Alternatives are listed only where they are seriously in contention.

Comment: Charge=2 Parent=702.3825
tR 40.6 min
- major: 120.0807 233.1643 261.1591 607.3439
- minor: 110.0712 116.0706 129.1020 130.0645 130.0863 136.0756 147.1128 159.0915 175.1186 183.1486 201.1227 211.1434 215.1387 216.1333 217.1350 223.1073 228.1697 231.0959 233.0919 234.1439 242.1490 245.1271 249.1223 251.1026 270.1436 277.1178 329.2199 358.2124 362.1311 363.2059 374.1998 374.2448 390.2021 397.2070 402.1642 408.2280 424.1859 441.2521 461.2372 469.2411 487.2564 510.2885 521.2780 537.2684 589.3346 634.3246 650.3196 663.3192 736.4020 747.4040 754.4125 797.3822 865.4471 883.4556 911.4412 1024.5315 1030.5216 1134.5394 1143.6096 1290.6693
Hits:
1) IFLFEFPIYSK, confident, 99%
Precursor error: -2.3 ppm; Share of listed intensity explained: 88%; Observed mass: 1402.750 Da; Order not shown by the fragments: none
Labelled peaks:
Imm-F 120.0807
y1-H2O 129.1020
y1-NH3 130.0863
Imm-Y 136.0756
y1 147.1128
internal PI-CO 183.1486
internal PI 211.1434
y2-H2O 216.1333
internal FP-CO 217.1350
internal YS-CO 223.1073
internal YS-H2O 233.0919
a2 233.1643
y2 234.1439
internal FP 245.1271
internal FE-CO 249.1223
internal YS 251.1026
b2 261.1591
internal FE 277.1178
internal FPI 358.2124
b3 374.2448
internal LFE 390.2021
y3 397.2070
internal FLF 408.2280
internal FEF 424.1859
internal PIYS 461.2372
internal EFPI 487.2564
y4 510.2885
internal FPIY 521.2780
internal FLFE 537.2684
y5-H2O 589.3346
y5 607.3439
y6-H2O 736.4020
y6 754.4125
y7-H2O 865.4471
y7 883.4556
y8 1030.5216
y9 1143.6096
y10 1290.6693

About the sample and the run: Proteins were digested with trypsin. The instrument in this experiment was Q Exactive.